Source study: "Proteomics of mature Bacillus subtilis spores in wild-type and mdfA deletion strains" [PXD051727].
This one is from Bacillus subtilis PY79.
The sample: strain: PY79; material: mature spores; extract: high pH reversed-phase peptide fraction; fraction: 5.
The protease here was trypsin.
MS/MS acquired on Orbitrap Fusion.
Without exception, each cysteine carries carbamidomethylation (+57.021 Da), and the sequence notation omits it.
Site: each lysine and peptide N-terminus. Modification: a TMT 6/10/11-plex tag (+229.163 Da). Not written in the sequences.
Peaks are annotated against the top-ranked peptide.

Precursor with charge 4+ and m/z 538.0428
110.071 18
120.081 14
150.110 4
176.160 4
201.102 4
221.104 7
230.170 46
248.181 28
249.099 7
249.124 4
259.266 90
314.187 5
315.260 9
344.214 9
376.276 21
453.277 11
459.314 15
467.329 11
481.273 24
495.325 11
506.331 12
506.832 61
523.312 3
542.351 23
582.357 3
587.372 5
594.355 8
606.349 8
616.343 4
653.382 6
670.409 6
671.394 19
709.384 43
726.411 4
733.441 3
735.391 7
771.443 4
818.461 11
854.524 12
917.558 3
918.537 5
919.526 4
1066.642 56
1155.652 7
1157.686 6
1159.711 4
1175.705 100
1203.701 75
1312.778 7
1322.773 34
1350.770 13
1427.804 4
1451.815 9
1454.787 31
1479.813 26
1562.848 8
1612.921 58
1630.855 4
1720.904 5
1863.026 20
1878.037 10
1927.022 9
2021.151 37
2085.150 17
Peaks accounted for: 1175.705 [a6]; 1203.701 [b6]; 1066.642 [b5]; 230.170 [cleaved tag]; 709.384 [b4]; 1322.773 [a7]; 1479.813 [b8]; 481.273 [b2]; 376.276 [y1]; 110.071 [imm(H)]; 459.314 [y2-CH4SO]; 120.081 [imm(F)]; 1350.770 [b7]; 453.277 [a2]; 344.214 [b1]; 1451.815 [a8]; 606.349 [y3-CH4SO]; 1562.848 [b9-CH4SO]; 594.355 [b3]; 735.391 [y4-CH4SO]; 523.312 [y2]
Putative IDs:
#1 NHLDKHFEM(+15.99)M(+15.99)K [99%]
Mods: oxidation on M9 and oxidation on M10
Chemical formula: C86[13C]12H156N21[15N]3O25S2
Calculated monoisotopic mass: 2148.1429 Da
Precursor error: -0.4 ppm
Matched intensity: 48%
Bonds covered: 10 of 10
Source protein: Uncharacterized protein YckD (yckD, P42402)
Protein positions: 81-91
Taxon: Bacillus subtilis
Stretches of unproven order: none